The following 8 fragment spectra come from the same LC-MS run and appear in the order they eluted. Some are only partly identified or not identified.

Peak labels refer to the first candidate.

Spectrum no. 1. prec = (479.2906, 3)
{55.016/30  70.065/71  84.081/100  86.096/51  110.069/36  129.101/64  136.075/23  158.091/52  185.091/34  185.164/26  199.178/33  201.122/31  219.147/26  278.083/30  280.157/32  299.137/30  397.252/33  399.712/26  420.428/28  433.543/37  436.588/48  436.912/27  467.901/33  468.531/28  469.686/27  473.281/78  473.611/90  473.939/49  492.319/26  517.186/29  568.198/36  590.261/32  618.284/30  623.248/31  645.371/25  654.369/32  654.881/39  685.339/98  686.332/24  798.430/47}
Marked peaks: 685.339 -> y7, 798.430 -> y8 +I, 399.712 -> y8++, 654.369 -> y13++, 436.588 -> y13+++, 158.091 -> y1-NH3, 645.371 -> y13-H2O++, 473.281 -> prec-H2O+++, 473.611 -> prec-NH3+++, 70.065 -> Imm-P, 84.081 -> Imm-K-NH3, 86.096 -> Imm-L/I, 110.069 -> Imm-H
Top candidate: KPSIVLIGGTHTGR
Reliability: possible
Lower-ranked matches: -

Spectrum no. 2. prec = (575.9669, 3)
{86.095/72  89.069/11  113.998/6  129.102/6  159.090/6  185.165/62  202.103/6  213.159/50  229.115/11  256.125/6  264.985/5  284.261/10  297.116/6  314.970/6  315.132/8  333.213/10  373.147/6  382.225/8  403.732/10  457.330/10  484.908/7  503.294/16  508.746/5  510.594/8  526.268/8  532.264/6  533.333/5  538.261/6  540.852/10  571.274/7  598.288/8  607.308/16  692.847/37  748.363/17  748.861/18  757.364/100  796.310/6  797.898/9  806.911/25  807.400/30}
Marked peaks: 503.294 -> y4, 692.847 -> y12++, 806.911 -> y14++ +VE, 213.159 -> b2 +IV, 757.364 -> b7, 598.288 -> y10-NH3++, 748.363 -> y13-H2O++, 748.861 -> y13-NH3++, 797.898 -> y14-H2O++, 185.165 -> a2, 315.132 -> int(AQD), 86.095 -> Imm-L/I
Top candidate: IVETAQDHDTLSQLR
Reliability: probable
Lower-ranked matches: -
Modified residues: none; Elemental formula: C72H120N22O27; Monoisotopic mass: 1724.8693 Da; Precursor error: +5.5 ppm; Backbone bonds with an ion: 5 of 14; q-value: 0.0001; Protein: ABC transporter substrate-binding protein (HFX_2306, I3R6Y3); Taxon: Haloferax mediterranei

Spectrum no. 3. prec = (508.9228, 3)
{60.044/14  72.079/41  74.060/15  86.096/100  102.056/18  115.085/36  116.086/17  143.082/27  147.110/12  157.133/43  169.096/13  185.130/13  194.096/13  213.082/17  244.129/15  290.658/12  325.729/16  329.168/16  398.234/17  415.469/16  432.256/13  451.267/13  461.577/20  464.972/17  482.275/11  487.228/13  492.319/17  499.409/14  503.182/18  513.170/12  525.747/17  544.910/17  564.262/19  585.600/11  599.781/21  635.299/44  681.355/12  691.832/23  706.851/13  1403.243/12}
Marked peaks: 147.110 -> y1 +K, 74.060 -> y1++, 564.262 -> y9++, 599.781 -> y10++ +A, 635.299 -> y11++ +A, 691.832 -> y12++ +L, 143.082 -> b2 +AA, 398.234 -> b5 +LAA, 115.085 -> a2, 157.133 -> int(AL-CO), 185.130 -> int(AL), 72.079 -> Imm-V, 86.096 -> Imm-L/I, 102.056 -> Imm-E
Top candidate: AALAALEDEEHVEK
Reliability: probable
Lower-ranked matches: -
Modified residues: none; Elemental formula: C65H105N17O25; Monoisotopic mass: 1523.7468 Da; Precursor error: -0.1 ppm; Backbone bonds with an ion: 5 of 13; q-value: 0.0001; Protein: Histidinol-phosphate aminotransferase (hisC, I3R4B1); Taxon: Haloferax mediterranei

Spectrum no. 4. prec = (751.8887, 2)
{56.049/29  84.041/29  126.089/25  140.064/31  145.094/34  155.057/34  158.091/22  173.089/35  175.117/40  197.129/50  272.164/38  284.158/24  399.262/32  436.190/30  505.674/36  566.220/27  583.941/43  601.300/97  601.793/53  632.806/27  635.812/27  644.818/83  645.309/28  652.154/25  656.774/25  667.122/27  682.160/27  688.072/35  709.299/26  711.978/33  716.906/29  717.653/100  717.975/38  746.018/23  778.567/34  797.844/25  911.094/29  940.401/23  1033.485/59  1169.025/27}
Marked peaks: 175.117 -> y1 +R, 1033.485 -> y9, 601.300 -> y11++ +PA, 644.818 -> y12++ +S, 158.091 -> y1-NH3, 635.812 -> y12-H2O++, 197.129 -> b2-H2O, 284.158 -> b3-H2O
Top candidate: LTSPAFEDGEAIPR
Reliability: probable
Lower-ranked matches: -
Modified residues: none; Elemental formula: C66H103N17O23; Monoisotopic mass: 1501.7413 Da; Precursor error: +14.3 ppm; Backbone bonds with an ion: 4 of 13; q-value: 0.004

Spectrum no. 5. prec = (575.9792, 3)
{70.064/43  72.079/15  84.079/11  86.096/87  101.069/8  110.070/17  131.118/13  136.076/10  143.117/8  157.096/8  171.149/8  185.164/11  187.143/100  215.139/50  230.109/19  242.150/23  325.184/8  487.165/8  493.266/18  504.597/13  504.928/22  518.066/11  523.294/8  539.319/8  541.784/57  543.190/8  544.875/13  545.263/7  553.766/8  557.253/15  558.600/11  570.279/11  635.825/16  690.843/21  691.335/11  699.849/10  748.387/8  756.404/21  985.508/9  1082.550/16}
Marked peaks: 985.508 -> y8, 493.266 -> y8++, 1082.550 -> y9 +P, 541.784 -> y9++, 635.825 -> y11++ +TS, 699.849 -> y12++ +Q, 756.404 -> y13++ +L, 504.597 -> y13+++, 215.139 -> b2 +TL, 690.843 -> y12-H2O++, 691.335 -> y12-NH3++, 539.319 -> b5-H2O, 187.143 -> a2, 242.150 -> int(LQ), 70.064 -> Imm-P, 86.096 -> Imm-L/I, 110.070 -> Imm-H, 504.928 -> y13+++ M+1
Top candidate: TLLQTSPPSQFHLEK
Reliability: probable
Lower-ranked matches: -
Modified residues: none; Elemental formula: C78H124N20O24; Monoisotopic mass: 1724.9097 Da; Precursor error: +3.5 ppm; Backbone bonds with an ion: 5 of 14; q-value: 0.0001; Protein: Hydrolase ( hydroxyacylglutathione hydrolase) (gloB, I3R643); Taxon: Haloferax mediterranei

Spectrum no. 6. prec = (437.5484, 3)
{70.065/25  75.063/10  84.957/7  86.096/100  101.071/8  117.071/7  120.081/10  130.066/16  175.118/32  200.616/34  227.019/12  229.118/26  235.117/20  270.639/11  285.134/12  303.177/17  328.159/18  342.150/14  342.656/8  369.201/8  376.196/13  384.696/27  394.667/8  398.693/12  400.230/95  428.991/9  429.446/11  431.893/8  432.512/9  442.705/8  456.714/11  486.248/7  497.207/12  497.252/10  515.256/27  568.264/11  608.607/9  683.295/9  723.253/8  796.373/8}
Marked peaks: 175.118 -> y1 +R, 303.177 -> y2 +Q, 400.230 -> y3 +P, 200.616 -> y3++, 515.256 -> y4 +D, 497.207 -> b4, 683.295 -> b5 +W, 342.150 -> b5++, 796.373 -> b6 +L, 398.693 -> b6++, 497.252 -> y4-H2O, 229.118 -> int(LD), 235.117 -> int(PH), 285.134 -> int(HF), 568.264 -> int(PHFW), 70.065 -> Imm-P, 86.096 -> Imm-L/I, 101.071 -> Imm-Q, 120.081 -> Imm-F
Top candidate: DPHFWLDPQR
Reliability: confident
Lower-ranked matches: -
Modified residues: none; Elemental formula: C61H83N17O16; Monoisotopic mass: 1309.6204 Da; Precursor error: +2.3 ppm; Backbone bonds with an ion: 6 of 9; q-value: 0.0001; Protein: Adhesin (znuA, I3R775); Taxon: Haloferax mediterranei

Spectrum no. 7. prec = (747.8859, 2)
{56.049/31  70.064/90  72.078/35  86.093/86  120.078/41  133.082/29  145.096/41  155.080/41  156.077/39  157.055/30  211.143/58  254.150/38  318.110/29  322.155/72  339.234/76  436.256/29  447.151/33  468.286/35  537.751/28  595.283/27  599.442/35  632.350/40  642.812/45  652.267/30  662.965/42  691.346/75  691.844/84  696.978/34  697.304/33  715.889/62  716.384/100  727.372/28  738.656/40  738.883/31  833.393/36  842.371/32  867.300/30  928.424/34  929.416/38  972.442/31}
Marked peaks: 322.155 -> y2 +M[+15.9949]R, 652.267 -> y5 +SQD, 928.424 -> y7 +YL, 642.812 -> y11++, 691.346 -> y12++ +P, 211.143 -> b2 +LP, 468.286 -> b5 +GVT, 715.889 -> prec-CH4SO++, 738.883 -> prec-H2O++, 254.150 -> int(PGV), 70.064 -> Imm-P, 72.078 -> Imm-V, 86.093 -> Imm-L/I, 691.844 -> y12++ M+1
Top candidate: LPGVTVYLSQDM[+15.9949]R
Reliability: confident
Lower-ranked matches: -
Modified residues: oxidation on M12; Elemental formula: C65H107N17O21S; Monoisotopic mass: 1493.7548 Da; Precursor error: +1.6 ppm; Backbone bonds with an ion: 6 of 12; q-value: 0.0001

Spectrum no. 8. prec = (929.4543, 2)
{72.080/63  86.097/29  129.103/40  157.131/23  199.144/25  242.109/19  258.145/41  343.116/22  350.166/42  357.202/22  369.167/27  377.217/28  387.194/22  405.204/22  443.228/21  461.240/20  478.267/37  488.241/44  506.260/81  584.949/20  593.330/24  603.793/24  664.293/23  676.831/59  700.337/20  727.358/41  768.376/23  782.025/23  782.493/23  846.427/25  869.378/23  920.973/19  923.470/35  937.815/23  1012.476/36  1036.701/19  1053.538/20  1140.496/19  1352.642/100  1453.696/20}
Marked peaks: 1012.476 -> y8, 1352.642 -> y12, 676.831 -> y12++, 1453.696 -> y13 +T, 727.358 -> y13++, 258.145 -> b3 +GVT, 506.260 -> b5 +FT, 846.427 -> b9, 488.241 -> b5-H2O, 129.103 -> a2, 478.267 -> a5, 72.080 -> Imm-V, 86.097 -> Imm-L/I
Top candidate: GVTFTPSGVGLFDEFER
Reliability: probable
Lower-ranked matches: -
Modified residues: none; Elemental formula: C85H124N20O27; Monoisotopic mass: 1856.8945 Da; Precursor error: -0.2 ppm; Backbone bonds with an ion: 4 of 16; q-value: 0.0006; Protein: DUF7982 domain-containing protein (HFX_2228, I3R6Q7); Taxon: Haloferax mediterranei

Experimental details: The origin of the sample is Haloferax mediterranei ATCC 33500. Sample details: strain: R-4 (ATCC 33500); material: membrane fraction (detergent micelles); genotype: wild type; treatment: anaerobic with 50 mM nitrate (denitrifying); time: 6 days anaerobic incubation; medium: 20% salt water with 0.5% yeast extract; extract: Triton X-100 solubilised membrane proteins; method: reversed-phase peptide LC, positive ESI QTOF, Auto MS/MS. The proteins were cleaved with trypsin. MS2 fragmentation method: CID.